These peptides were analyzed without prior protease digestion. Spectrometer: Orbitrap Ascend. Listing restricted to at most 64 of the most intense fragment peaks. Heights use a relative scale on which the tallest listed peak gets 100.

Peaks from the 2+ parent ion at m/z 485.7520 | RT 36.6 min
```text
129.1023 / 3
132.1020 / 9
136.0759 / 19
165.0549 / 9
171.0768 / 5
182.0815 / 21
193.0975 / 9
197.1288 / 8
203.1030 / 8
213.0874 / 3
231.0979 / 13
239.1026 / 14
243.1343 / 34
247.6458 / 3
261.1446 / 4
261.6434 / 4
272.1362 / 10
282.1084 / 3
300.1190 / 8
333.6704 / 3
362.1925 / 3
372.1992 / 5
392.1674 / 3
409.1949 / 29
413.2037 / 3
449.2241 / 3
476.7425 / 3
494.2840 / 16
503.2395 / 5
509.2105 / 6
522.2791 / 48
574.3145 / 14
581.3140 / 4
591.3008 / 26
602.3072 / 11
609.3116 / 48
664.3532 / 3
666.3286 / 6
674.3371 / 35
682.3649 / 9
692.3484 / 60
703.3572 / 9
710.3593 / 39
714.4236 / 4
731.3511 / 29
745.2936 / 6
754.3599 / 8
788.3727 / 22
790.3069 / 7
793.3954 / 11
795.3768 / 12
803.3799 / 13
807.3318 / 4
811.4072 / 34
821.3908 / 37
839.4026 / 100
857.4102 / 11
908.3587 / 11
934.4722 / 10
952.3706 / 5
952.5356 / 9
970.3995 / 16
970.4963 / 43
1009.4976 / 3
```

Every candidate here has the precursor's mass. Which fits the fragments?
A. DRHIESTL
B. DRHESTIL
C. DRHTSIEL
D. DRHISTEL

Option D. Matches among the b and y ions: 7 for A, 4 for B, 6 for C and 11 for D.

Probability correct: 99%
Explained peaks:
| m/z | ion |
|---|---|
| 132.1020 | y1 |
| 261.1446 | y2 |
| 362.1925 | y3 |
| 449.2241 | y4 |
| 272.1362 | b2 |
| 409.1949 | b3 |
| 522.2791 | b4 |
| 261.6434 | b4(2+) |
| 609.3116 | b5 |
| 710.3593 | b6 |
| 839.4026 | b7 |
| 243.1343 | y2-H2O |
| 392.1674 | b3-NH3 |
| 591.3008 | b5-H2O |
| 692.3484 | b6-H2O |
| 821.3908 | b7-H2O |
| 494.2840 | a4 |
| 581.3140 | a5 |
| 682.3649 | a6 |
| 811.4072 | a7 |
| 476.7425 | parent-H2O(2+) |
| 970.4963 | parent |
| 203.1030 | TE-CO internal |
| 213.0874 | TE-H2O internal |
| 231.0979 | TE internal |
Probable second peptide in the scan: SQRMVEGY, 2+, precursor 485.23. Ions: y1 182.0815, y2 239.1026, b3 372.1992, b4 503.2395, b5 602.3072, b6 731.3511, y6 754.3599, b7 788.3727